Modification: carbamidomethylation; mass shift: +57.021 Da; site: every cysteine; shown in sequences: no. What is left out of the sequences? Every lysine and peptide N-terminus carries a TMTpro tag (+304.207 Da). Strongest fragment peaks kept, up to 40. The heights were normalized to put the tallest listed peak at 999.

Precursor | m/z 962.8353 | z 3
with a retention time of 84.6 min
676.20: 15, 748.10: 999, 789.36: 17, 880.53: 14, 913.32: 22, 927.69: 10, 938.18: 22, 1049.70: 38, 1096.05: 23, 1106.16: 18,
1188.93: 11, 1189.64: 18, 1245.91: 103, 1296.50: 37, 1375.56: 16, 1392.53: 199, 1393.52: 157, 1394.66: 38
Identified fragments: y13 = 1392.53, y14^2+ +K = 913.32, y16^2+ +SW = 1049.70, b5 = 789.36, b8^2+ +SWK = 748.10, b12^2+ = 938.18, b16^2+ = 1096.05, b18^2+ +WI = 1245.91, b19^2+ +T = 1296.50, y13 M+1 = 1393.52
Sequence: NSAVISWKPPADDGGSWITNY 99%
Mods: only the fixed ones | Molecular formula: C119[13C]14H198N28[15N]4O39 | Calculated monoisotopic mass: 2885.4845 Da | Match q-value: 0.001 | Protein: Titin (TTN, Q8WZ42) | Position in protein: 31665-31685 | Species: Homo sapiens | Neutral mass: 2885.484 Da | Specificity: one end was not made by the enzyme | Order taken from the database: N1-I5, S6-W7, P9-D12, D13-S16, W17-I18, N20-Y21

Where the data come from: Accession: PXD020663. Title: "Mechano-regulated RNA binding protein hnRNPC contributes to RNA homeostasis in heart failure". organism=Homo sapiens. Proteolysis was carried out with trypsin. Fragmentation: CID; instrument: Orbitrap Fusion Lumos. Low-resolution MS/MS; allow 0.5 m/z on fragment masses.